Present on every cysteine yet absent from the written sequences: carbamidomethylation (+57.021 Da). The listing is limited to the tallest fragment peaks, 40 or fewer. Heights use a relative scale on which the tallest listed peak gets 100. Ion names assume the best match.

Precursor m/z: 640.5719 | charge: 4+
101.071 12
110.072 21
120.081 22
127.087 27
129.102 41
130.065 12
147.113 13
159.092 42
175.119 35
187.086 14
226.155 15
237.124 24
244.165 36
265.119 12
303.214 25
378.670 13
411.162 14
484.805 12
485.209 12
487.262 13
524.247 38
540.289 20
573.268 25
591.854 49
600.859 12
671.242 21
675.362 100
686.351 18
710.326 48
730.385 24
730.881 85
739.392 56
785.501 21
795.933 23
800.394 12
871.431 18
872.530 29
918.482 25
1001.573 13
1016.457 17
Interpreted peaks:
y1 +R	175.12
y2 +K	303.21
y6	785.50
y7 +S	872.53
y8 +E	1001.57
y12^2	675.36
y13^2 +Q	739.39
y14^2 +I	795.93
b2 +TY	265.12
b6	671.24
y13-H2O^2	730.39
y13-NH3^2	730.88
b6-H3PO4	573.27
b8-H3PO4	800.39
b9-H3PO4	871.43
a2	237.12
internal PK	226.16
immonium Q	101.07
immonium F	120.08
Ranked matches:
1. TYS(+79.97)APAINAIQGGSFESPKKEKR - favoured, 80%
2. T(+79.97)YSAPAINAIQGGSFESPKKEKR - outside chance, 20%
The fragments leave the site open.
Source protein: Oxysterol-binding protein-related protein 3 (OSBPL3, Q9H4L5) | Species: Homo sapiens

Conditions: The sample is from Homo sapiens. Conditions of this sample: material: cultured cells (cell line). The spectra were recorded on Q Exactive HF.